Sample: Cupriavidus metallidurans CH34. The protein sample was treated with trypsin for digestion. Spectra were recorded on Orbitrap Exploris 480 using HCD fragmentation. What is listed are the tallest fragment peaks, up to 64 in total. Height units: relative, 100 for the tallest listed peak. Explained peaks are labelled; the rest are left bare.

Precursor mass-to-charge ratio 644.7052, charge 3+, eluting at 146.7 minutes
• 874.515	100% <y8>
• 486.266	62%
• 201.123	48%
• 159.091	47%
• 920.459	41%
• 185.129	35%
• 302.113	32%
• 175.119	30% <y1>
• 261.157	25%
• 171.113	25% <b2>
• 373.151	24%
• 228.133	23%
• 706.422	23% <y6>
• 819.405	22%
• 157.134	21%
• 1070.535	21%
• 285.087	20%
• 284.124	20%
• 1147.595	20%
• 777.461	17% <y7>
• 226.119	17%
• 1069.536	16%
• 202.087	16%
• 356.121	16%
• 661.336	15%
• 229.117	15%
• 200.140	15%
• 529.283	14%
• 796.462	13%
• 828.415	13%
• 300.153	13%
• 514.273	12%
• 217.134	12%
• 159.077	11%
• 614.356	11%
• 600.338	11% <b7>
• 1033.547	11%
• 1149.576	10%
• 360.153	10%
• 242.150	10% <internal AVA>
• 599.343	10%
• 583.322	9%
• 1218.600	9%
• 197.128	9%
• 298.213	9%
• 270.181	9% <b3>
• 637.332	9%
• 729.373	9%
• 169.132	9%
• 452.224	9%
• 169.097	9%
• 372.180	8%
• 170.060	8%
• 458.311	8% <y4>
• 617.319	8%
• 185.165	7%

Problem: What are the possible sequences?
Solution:
  VAVATGTITMLPATFALVR - near certain

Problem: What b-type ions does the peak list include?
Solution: b2, b3 and b7.

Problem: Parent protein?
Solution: Cyclic pyranopterin monophosphate synthase (moaC, Q1LR54), residues 27 to 45.

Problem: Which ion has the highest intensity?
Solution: Assignment for m/z 874.515: y8, i.e. the last 8 residues (PATFALVR), charge 1+.

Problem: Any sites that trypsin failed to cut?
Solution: None were missed.